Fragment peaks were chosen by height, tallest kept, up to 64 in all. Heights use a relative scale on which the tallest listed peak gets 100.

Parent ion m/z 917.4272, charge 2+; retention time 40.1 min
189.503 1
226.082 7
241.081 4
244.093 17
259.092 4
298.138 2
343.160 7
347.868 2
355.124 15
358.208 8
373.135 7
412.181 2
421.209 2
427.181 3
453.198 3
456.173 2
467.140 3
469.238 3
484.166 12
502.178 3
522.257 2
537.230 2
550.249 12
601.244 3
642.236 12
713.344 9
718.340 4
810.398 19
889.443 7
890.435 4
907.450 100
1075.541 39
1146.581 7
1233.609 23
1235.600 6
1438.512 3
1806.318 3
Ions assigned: 358.208 = y3 | 713.344 = y6 | 810.398 = y7 | 907.450 = y8 | 1075.541 = y10 | 1146.581 = y11 | 1233.609 = y12 | 259.092 = b2 | 373.135 = b3 | 502.178 = b4 | 601.244 = b5 | 469.238 = y4-H2O | 889.443 = y8-H2O | 241.081 = b2-H2O | 355.124 = b3-H2O | 484.166 = b4-H2O | 226.082 = internal EN-H2O | 244.093 = internal EN | 343.160 = internal NEV | 421.209 = internal PPPE | 453.198 = internal PPEE | 550.249 = internal PPPEE
Candidate: EENEVSAPAPPPEEPNK - firm, 99%
Modifications: none | Formula: C78H120N20O31 | Error: -1.6 ppm | Intensity explained: 86% | Bond coverage: 10 of 16 | Protein match: Myosin-binding protein C, slow-type (Mybpc1, Q6P6L5) | Taxon: Mus musculus | Precursor neutral mass: 1832.840 Da | Order not shown by the fragments: P8-A9, P12-E14, P15-K17

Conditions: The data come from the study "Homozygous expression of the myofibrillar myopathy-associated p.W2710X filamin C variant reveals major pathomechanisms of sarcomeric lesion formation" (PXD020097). Taxon: Mus musculus. Sample details: material: soleus muscle fiber sarcoplasm, laser-microdissected; extract: tryptic digest. Peptides were generated by digestion with trypsin. Instrument: Q Exactive.